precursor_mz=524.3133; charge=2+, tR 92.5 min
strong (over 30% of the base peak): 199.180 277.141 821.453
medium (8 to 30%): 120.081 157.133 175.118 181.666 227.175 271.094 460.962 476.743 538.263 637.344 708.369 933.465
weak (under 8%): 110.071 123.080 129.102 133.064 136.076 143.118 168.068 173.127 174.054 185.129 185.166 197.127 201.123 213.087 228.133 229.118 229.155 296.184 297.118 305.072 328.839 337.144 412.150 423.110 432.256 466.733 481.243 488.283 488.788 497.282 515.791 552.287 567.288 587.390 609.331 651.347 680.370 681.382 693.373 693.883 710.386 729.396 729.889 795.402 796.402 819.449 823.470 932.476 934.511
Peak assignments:
y4	481.243
y5 +G	538.263
y6 +I	651.347
y7 +G	708.369
y8 +L	821.453
b2 +LI	227.175
y1-H2O	129.102
a2	199.180
int GIG	228.133
Possible peptides: {"LILGIGSGW[Trp->Kynurenin]K": 0.85}
Modified residues: oxidation to kynurenine on W9
Formula: C49H82N12O13
Precursor error: -0.4 ppm
Share of listed intensity explained: 28%
Bond coverage: 5 of 9
From protein: Possible oxidoreductase (Rv0044c, P71701)
Taxon: Mycobacterium tuberculosis
Order not shown by the fragments: S7-K10

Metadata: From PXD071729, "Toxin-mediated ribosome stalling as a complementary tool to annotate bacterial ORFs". Material from Mycobacterium tuberculosis H37Rv was analysed. Cultures induced with anhydrotetracycline 36 h, labelled with azidohomoalanine 12 h; newly synthesized proteins captured on alkyne click-chemistry resin, on-column trypsin digestion; label-free LC-MS/MS on Orbitrap Eclipse. Peptides were generated by digestion with trypsin. The mass spectrometer was Orbitrap Eclipse.